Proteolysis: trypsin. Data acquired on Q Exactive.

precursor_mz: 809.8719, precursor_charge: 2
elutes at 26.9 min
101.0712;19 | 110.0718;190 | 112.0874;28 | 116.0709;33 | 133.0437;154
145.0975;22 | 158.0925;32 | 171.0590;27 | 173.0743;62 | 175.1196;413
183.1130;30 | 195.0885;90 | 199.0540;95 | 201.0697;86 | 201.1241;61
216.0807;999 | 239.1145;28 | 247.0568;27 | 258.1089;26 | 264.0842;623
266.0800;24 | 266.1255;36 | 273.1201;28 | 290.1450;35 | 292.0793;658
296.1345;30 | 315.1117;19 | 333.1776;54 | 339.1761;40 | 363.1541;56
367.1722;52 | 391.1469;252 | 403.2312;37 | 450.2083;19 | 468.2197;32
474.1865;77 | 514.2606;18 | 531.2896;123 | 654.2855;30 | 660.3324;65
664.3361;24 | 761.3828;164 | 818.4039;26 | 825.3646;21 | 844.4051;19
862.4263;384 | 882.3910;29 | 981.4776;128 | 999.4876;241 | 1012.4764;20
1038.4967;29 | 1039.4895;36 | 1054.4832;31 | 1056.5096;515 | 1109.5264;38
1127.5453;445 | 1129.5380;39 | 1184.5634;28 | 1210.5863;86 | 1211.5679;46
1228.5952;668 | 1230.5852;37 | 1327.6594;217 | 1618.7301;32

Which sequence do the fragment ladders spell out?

Precursor record: m/z 809.8719 | charge 2+ | neutral mass 1617.729 Da.

y ions read from the C-terminal end; the starting point is water plus a proton (19.018):
y1 175.1196: +156.1018 = R
y2 290.1450: +115.0254 = D
y3 403.2312: +113.0862 = L/I
y4 531.2896: +128.0584 = Q
y5 660.3324: +129.0428 = E
y6 761.3828: +101.0504 = T
y7 862.4263: +101.0435 = T
y8 999.4876: +137.0613 = H
y9 1056.5096: +57.0220 = G
y10 1127.5453: +71.0357 = A
y11 1228.5952: +101.0499 = T
y12 1327.6594: +99.0642 = V
Remainder from the last y ion to MH+: 291.08 = a gap that may be C(+57.02) + M (this step gives no order)

b ions in order from the N-terminus, measured from a proton (1.007):
b2 292.0793: +291.0720 = a gap that may be C(+57.02) + M (this step gives no order)
b3 391.1469: +99.0676 = V

From these steps alone: [291.0720]VTAGHTTEQLDR. Mass does not tell L from I, so L stands for either.

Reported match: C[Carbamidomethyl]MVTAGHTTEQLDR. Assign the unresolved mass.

- C[Carbamidomethyl]M: calculated 291.071, observed 291.0720
The peptide's calculated mass is 1617.724 Da.

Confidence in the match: confident, 99%
Fragment matches:
101.0712: imm(Q)
110.0718: imm(H)
112.0874: imm(R-17)
133.0437: a1
158.0925: y1-17
175.1196: y1
183.1130: int. VT-18
195.0885: int. GH
201.1241: int. VT
239.1145: int. HT
258.1089: int. EQ
264.0842: a2
266.1255: int. AGH
273.1201: y2-17
290.1450: y2
292.0793: b2
296.1345: int. GHT
363.1541: a3
367.1722: int. TAGH
391.1469: b3
403.2312: y3
474.1865: b4-18
514.2606: y4-17
531.2896: y4
660.3324: y5
664.3361: y12^2+
761.3828: y6
862.4263: y7
981.4776: y8-18
999.4876: y8
1038.4967: y9-18
1039.4895: y9-17
1056.5096: y9
1109.5264: y10-18
1127.5453: y10
1210.5863: y11-18
1211.5679: y11-17
1228.5952: y11
1327.6594: y12
1618.7301: prec